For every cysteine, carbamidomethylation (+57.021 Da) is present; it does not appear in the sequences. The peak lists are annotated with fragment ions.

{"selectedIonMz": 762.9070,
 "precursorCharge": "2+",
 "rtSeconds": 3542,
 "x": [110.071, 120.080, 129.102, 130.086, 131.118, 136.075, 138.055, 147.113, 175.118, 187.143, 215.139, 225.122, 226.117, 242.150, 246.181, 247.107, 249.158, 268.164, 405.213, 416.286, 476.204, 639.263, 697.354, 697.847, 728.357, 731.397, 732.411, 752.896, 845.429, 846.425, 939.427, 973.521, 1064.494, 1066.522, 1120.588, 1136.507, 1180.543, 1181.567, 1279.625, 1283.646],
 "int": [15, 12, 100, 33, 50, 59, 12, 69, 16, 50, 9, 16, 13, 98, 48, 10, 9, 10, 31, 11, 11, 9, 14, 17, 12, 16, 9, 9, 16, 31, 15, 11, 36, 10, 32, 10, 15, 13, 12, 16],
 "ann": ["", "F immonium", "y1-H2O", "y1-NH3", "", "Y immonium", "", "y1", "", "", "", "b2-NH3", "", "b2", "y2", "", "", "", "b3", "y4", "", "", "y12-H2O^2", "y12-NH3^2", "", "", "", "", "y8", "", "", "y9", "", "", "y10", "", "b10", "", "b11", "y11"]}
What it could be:
- LQYFKDNEAAVVK - high, 99%
Modified residues: none | Mass error: +0.7 ppm | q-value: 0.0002 | Species: Mytilus edulis | Observed mass: 1523.799 Da | Stretches of unproven order: L1-Q2, D6-A9

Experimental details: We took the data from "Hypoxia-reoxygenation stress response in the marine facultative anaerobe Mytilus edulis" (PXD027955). The sample analysed here came from Mytilus edulis. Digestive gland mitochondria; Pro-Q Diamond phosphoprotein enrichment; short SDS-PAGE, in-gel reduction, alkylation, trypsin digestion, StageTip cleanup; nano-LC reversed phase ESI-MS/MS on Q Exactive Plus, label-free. Proteins were digested with trypsin.